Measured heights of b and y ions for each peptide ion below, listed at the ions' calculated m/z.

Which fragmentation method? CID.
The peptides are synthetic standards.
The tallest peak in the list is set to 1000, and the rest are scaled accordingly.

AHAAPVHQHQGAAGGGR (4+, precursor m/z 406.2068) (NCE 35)
- 145.085; 18 y3 2+
- 173.595; 53 y4 2+
- 175.119; 6 y1
- 209.103; 353 b2
- 209.114; 353 y5 2+
- 228.791; 226 b7 3+
- 232.140; 40 y2
- 244.632; 15 y6 2+
- 270.804; 3 y9 3+
- 280.140; 86 b3
- 289.162; 129 y3
- 313.490; 311 y10 3+
- 337.172; 48 y8 2+
- 342.682; 90 b7 2+
- 346.183; 626 y4
- 351.178; 66 b4
- 359.176; 113 y11 3+
- 359.849; 193 b10 3+
- 378.857; 1000 b11 3+
- 405.702; 61 y9 2+
- 406.712; 12 b8 2+
- 417.220; 466 y5
- 424.550; 282 y13 3+
- 426.215; 351 b13 3+
- 445.222; 69 b14 3+
- 448.229; 101 y14 3+
- 448.230; 101 b5
- 464.229; 26 b15 3+
- 469.731; 47 y10 2+
- 471.908; 604 y15 3+
- 475.241; 242 b9 2+
- 488.258; 104 y6
- 517.594; 5 y16 3+
- 538.261; 37 y11 2+
- 539.271; 72 b10 2+
- 545.279; 173 y7
- 547.299; 73 b6
- 567.781; 192 b11 2+
- 603.300; 260 b12 2+
- 636.321; 19 y13 2+
- 638.818; 58 b13 2+
- 667.329; 4 b14 2+
- 673.338; 11 y8
- 684.358; 8 b7
- 810.397; 6 y9
- 812.416; 18 b8
- 938.455; 3 y10
- 949.475; 6 b9

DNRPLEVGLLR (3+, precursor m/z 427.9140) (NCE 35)
- 144.605; 1 y2 2+
- 175.119; 21 y1
- 193.593; 1 b3 2+
- 201.147; 10 y3 2+
- 229.658; 22 y4 2+
- 230.077; 35 b2
- 242.119; 3 b4 2+
- 288.203; 152 y2
- 343.713; 22 y6 2+
- 386.178; 37 b3
- 400.255; 17 y7 2+
- 401.287; 183 y3
- 412.717; 15 b7 2+
- 458.309; 1000 y4
- 497.769; 95 b9 2+
- 526.832; 89 y9 2+
- 554.311; 39 b10 2+
- 557.377; 333 y5
- 583.854; 5 y10 2+
- 596.315; 76 b5
- 686.420; 41 y6
- 725.358; 323 b6
- 799.504; 2 y7
- 824.426; 13 b7
- 881.448; 10 b8
- 896.556; 1 y8
- 994.532; 2 b9

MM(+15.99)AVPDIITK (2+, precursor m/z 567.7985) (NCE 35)
- 248.160; 29 y2
- 279.083; 189 b2
- 295.181; 15 y5 2+
- 350.120; 262 b3
- 361.245; 43 y3
- 393.242; 43 y7 2+
- 449.189; 379 b4
- 474.329; 122 y4
- 546.241; 348 b5
- 589.356; 24 y5
- 661.268; 25 b6
- 686.408; 1000 y6
- 774.352; 64 b7
- 785.477; 151 y7
- 856.514; 731 y8
- 887.437; 37 b8
- 988.484; 107 b9
- 1003.549; 30 y9

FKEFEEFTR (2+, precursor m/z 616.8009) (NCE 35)
- 175.119; 3 y1
- 276.167; 242 y2
- 276.171; 242 b2
- 341.164; 1 y5 2+
- 341.166; 1 b5 2+
- 405.213; 181 b3
- 423.235; 85 y3
- 529.745; 2 b8 2+
- 543.267; 182 y8 2+
- 552.278; 208 y4
- 552.282; 208 b4
- 681.320; 222 y5
- 681.324; 222 b5
- 810.367; 34 b6
- 828.389; 462 y6
- 957.431; 1000 y7
- 957.435; 1000 b7
- 1058.483; 22 b8
- 1085.526; 7 y8

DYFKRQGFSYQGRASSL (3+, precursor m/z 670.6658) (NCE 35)
- 219.134; 32 y2
- 267.156; 6 y5 2+
- 279.098; 121 b2
- 306.166; 9 y3
- 355.685; 17 b5 2+
- 359.696; 23 y7 2+
- 377.203; 6 y4
- 419.714; 23 b6 2+
- 426.166; 59 b3
- 441.227; 53 y8 2+
- 448.225; 11 b7 2+
- 484.743; 25 y9 2+
- 533.304; 39 y5
- 554.261; 53 b4
- 558.278; 52 y10 2+
- 565.275; 74 b9 2+
- 586.788; 23 y11 2+
- 590.326; 550 y6
- 646.807; 90 b10 2+
- 650.818; 47 y12 2+
- 710.362; 95 b5
- 710.836; 95 b11 2+
- 718.384; 445 y7
- 728.868; 583 y13 2+
- 739.347; 29 b12 2+
- 792.916; 755 y14 2+
- 817.397; 83 b13 2+
- 838.421; 46 b6
- 852.916; 48 b14 2+
- 866.450; 1000 y15 2+
- 881.448; 278 y8
- 895.442; 36 b7
- 896.432; 128 b15 2+
- 939.948; 165 b16 2+
- 947.982; 11 y16 2+
- 968.480; 315 y9
- 1042.510; 55 b8
- 1115.548; 31 y10
- 1129.542; 21 b9
- 1172.569; 29 y11
- 1292.606; 8 b10
- 1300.628; 12 y12
- 1420.664; 1 b11
- 1477.686; 1 b12

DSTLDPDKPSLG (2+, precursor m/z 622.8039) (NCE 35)
- 189.123; 14 y2
- 203.066; 4 b2
- 276.155; 11 y3
- 304.114; 61 b3
- 357.195; 14 y7 2+
- 373.208; 228 y4
- 414.709; 9 y8 2+
- 417.198; 118 b4
- 436.703; 4 b8 2+
- 471.251; 10 y9 2+
- 485.230; 6 b9 2+
- 501.303; 37 y5
- 521.774; 84 y10 2+
- 528.746; 17 b10 2+
- 532.225; 548 b5
- 565.290; 31 y11 2+
- 585.288; 193 b11 2+
- 616.330; 2 y6
- 629.278; 6 b6
- 713.383; 1000 y7
- 744.305; 38 b7
- 828.410; 590 y8
- 872.400; 263 b8
- 941.494; 82 y9
- 969.452; 10 b9
- 1042.542; 27 y10
- 1056.484; 97 b10
- 1129.573; 1 y11
- 1169.568; 1 b11

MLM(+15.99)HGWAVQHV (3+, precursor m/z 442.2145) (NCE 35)
- 128.076; 3 y2 2+
- 241.640; 34 y4 2+
- 245.132; 73 b2
- 255.145; 60 y2
- 265.117; 22 b4 2+
- 277.158; 38 y5 2+
- 370.198; 156 y6 2+
- 383.204; 676 y3
- 386.667; 216 b6 2+
- 392.167; 275 b3
- 422.186; 223 b7 2+
- 467.238; 51 y8 2+
- 471.720; 74 b8 2+
- 482.272; 285 y4
- 529.226; 69 b4
- 535.749; 9 b9 2+
- 540.756; 667 y9 2+
- 553.309; 310 y5
- 586.248; 27 b5
- 597.298; 1000 y10 2+
- 604.279; 291 b10 2+
- 739.389; 19 y6
- 772.327; 59 b6
- 796.410; 37 y7
- 843.364; 33 b7
- 933.469; 12 y8
- 942.432; 3 b8
- 1070.491; 2 b9

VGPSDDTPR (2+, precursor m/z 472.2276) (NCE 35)
- 157.097; 10 b2
- 175.119; 3 y1
- 244.627; 1 y4 2+
- 254.150; 3 b3
- 272.172; 19 y2
- 302.140; 1 y5 2+
- 341.182; 5 b4
- 345.656; 1 y6 2+
- 373.219; 37 y3
- 394.183; 1000 y7 2+
- 422.693; 172 y8 2+
- 456.209; 25 b5
- 488.246; 40 y4
- 571.236; 16 b6
- 603.273; 39 y5
- 672.284; 10 b7
- 690.305; 30 y6
- 769.336; 3 b8
- 787.358; 41 y7
- 844.380; 42 y8